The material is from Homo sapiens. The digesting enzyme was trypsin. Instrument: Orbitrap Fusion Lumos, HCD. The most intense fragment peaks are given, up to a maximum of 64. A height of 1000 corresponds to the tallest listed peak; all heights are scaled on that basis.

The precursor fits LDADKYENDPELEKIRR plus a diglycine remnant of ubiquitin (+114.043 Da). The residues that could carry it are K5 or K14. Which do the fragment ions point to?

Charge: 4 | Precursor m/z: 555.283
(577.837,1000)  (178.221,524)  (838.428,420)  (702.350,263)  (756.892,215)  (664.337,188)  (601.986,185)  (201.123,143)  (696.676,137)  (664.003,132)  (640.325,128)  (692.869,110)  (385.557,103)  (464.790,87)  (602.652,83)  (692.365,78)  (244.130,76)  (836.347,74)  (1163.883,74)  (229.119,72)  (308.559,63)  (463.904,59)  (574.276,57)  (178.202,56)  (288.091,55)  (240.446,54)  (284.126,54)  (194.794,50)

The modified site is K14, giving LDADKYENDPELEK[GG]IRR. On the basis of y8++ at 577.837, y11++ at 756.892 and y12++ at 838.428, the site that fits is K14, not K5.

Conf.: firm, 99%
Annotation:
ion	m/z
a2	201.123
b2	229.119
DK internal	244.130
y8+++	385.557
y6++	464.790
y8++	577.837
y13+++	601.986
y14+++	640.325
y15+++	664.003
y15+++ isotope	664.337
y10++	692.365
y10++ isotope	692.869
y16+++	702.350
y11++	756.892
y12++	838.428